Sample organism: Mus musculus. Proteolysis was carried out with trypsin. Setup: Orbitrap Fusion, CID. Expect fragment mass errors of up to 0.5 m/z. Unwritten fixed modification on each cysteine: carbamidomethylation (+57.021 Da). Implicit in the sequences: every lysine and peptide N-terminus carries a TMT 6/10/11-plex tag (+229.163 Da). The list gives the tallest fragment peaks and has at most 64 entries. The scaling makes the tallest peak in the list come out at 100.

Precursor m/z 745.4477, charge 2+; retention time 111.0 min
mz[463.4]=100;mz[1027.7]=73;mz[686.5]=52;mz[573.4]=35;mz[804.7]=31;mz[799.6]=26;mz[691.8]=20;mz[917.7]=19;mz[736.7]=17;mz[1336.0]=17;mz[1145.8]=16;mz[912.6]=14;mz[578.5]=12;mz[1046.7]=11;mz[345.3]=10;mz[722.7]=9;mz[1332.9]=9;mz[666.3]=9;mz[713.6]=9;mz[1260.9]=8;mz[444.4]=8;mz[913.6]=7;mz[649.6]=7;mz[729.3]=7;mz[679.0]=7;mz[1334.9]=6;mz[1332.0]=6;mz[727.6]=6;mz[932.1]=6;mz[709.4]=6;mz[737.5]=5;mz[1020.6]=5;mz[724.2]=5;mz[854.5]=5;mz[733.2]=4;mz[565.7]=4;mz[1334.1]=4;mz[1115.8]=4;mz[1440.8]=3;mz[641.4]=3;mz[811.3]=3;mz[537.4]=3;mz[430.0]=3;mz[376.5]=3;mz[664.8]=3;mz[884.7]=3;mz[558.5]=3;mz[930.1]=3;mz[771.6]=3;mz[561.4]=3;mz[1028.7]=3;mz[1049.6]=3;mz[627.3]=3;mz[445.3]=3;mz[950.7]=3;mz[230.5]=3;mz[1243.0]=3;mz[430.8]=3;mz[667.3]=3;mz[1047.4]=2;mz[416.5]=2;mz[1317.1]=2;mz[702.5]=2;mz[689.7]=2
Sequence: DVEILLDSK, 99%
Modified residues: only the fixed ones
Formula: C61[13C]8H118N12[15N]2O21
Theoretical neutral mass: 1488.8805 Da
Precursor error: +0.2 ppm
Explained intensity: 66%
Bonds covered: 8 of 8
Taxon: Mus musculus
Precursor neutral mass: 1488.881 Da
Annotation: 463.4 is y2, 1027.7 is b7, 686.5 is b4, 573.4 is b3, 804.7 is y5, 799.6 is b5, 917.7 is y6, 736.7 is parent-18^2, 1145.8 is y8, 912.6 is b6, 578.5 is y3, 1046.7 is y7, 345.3 is b1, 444.4 is b2, 913.6 is b6 isotope, 376.5 is y1, 884.7 is a6, 771.6 is a5, 561.4 is y3-17, 416.5 is a2